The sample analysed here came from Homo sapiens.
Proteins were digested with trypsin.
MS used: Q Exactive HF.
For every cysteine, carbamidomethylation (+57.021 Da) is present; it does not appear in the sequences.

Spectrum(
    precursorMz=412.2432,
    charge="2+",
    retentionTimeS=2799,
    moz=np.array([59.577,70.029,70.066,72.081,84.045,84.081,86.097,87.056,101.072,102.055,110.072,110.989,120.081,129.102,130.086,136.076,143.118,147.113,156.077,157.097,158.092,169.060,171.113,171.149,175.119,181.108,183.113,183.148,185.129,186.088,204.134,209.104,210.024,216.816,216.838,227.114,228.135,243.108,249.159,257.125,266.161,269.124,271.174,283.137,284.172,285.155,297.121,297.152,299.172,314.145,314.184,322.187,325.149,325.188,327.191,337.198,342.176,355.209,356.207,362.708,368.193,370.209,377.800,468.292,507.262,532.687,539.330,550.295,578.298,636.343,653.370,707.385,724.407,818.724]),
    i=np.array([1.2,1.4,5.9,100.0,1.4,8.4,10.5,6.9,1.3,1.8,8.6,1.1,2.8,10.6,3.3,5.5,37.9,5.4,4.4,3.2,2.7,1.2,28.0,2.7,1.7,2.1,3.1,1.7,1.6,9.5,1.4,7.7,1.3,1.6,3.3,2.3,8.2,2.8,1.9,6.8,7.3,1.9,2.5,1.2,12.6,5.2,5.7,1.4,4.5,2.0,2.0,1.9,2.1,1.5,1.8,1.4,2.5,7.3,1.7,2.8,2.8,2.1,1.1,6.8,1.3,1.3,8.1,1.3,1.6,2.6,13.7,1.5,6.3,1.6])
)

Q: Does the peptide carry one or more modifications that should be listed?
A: No.

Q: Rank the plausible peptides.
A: VANALAHK - 0.99

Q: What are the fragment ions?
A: 72.081 [imm(V)] | 84.081 [imm(K-NH3)] | 86.097 [imm(L/I)] | 87.056 [imm(N)] | 110.072 [imm(H)] | 129.102 [y1-H2O] | 130.086 [y1-NH3] | 143.118 [a2] | 147.113 [y1] | 158.092 [internal AN-CO] | 171.113 [b2] | 181.108 [internal AH-CO] | 185.129 [internal AL] | 186.088 [internal AN] | 209.104 [internal AH] | 257.125 [internal ANA] | 266.161 [y2-H2O] | 284.172 [y2] | 285.155 [b3] | 299.172 [internal NAL] | 322.187 [internal LAH] | 327.191 [y6²⁺] | 337.198 [y3-H2O] | 355.209 [y3] | 362.708 [y7²⁺] | 370.209 [internal ANAL] | 468.292 [y4] | 539.330 [y5] | 636.343 [y6-NH3] | 653.370 [y6] | 707.385 [y7-NH3] | 724.407 [y7]

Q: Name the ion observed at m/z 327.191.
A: Peak at m/z 327.191, assigned y6²⁺: the last 6 residues (NALAHK), charge 2+.

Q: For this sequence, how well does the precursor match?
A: The calculated m/z comes out at 412.2429, for an error of +0.8 ppm.